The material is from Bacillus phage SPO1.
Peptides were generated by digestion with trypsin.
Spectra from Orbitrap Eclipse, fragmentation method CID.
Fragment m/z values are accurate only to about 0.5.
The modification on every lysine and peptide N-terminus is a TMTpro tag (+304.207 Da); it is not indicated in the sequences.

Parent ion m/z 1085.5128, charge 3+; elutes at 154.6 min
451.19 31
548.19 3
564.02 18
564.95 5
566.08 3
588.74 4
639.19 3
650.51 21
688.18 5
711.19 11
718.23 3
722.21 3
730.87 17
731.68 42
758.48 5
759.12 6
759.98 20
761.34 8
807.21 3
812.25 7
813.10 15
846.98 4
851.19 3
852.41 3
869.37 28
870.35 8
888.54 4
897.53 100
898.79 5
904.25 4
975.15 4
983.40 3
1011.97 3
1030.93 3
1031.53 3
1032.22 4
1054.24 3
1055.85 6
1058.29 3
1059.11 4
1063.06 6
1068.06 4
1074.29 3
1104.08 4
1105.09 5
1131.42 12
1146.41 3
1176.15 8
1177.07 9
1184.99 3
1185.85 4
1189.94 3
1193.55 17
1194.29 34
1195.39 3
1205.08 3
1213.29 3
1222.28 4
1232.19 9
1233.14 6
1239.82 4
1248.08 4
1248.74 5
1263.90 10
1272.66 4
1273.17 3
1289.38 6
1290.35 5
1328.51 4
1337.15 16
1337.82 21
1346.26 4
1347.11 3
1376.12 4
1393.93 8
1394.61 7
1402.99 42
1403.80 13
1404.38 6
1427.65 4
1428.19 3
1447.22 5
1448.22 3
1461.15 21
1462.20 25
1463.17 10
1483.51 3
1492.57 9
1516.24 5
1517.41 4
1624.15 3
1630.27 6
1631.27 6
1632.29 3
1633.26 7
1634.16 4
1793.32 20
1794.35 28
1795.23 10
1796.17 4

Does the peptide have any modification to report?
Yes: oxidation on M20.

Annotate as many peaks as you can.
* 548.19 = y4
* 759.98 = y6
* 1176.15 = y10
* 731.68 = y13(2+)
* 813.10 = y14(2+)
* 983.40 = y17(2+)
* 688.18 = b4
* 897.53 = b13(2+)
* 1248.08 = b20(2+)
* 1427.65 = b23(2+)
* 1492.57 = b24(2+)
* 1131.42 = y20-H2O(2+)

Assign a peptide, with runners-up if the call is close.
NGIVTWEGQNLNYPSTGPDM[+15.9949]PDFEPR (high, 99%)